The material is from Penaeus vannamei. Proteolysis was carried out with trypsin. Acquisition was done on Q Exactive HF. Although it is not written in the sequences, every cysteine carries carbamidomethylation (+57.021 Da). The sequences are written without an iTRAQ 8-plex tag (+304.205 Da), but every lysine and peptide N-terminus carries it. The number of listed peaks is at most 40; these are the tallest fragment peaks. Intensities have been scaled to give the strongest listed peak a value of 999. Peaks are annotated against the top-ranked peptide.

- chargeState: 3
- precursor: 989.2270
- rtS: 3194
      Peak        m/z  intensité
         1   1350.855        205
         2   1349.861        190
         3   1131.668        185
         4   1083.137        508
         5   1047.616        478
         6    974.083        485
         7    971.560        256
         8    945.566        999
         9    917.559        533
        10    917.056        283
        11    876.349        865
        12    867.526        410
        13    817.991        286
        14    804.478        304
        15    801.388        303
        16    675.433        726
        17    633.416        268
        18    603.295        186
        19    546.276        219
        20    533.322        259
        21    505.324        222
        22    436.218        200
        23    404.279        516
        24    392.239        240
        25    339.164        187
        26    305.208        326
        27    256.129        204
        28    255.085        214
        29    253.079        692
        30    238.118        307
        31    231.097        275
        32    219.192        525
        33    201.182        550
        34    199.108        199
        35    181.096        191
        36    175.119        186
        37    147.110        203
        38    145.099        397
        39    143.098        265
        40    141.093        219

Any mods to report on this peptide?
No.

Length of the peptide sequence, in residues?
A total of 23 residues.

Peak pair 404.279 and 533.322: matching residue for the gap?
The distance between the peaks is 129.043, which fits the residue mass of glutamate (E), 129.043.

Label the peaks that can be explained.
181.096,PT-H2O internal
199.108,PT internal
231.097,ET internal
238.118,PTG-H2O internal
256.129,PTG internal
404.279,b1
505.324,a2
533.322,b2
546.276,y5
603.295,y6
675.433,b7^2
801.388,y8
804.478,b5
817.991,b10^2
867.526,b11^2
917.056,b12^2
917.559,b6
974.083,b13^2
1047.616,b14^2
1083.137,b15^2
1131.668,b16^2
1349.861,b7
1350.855,b7 13C

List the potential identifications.
VETGILKPGMVVNFAPTGPTTEV (confidence 0.99)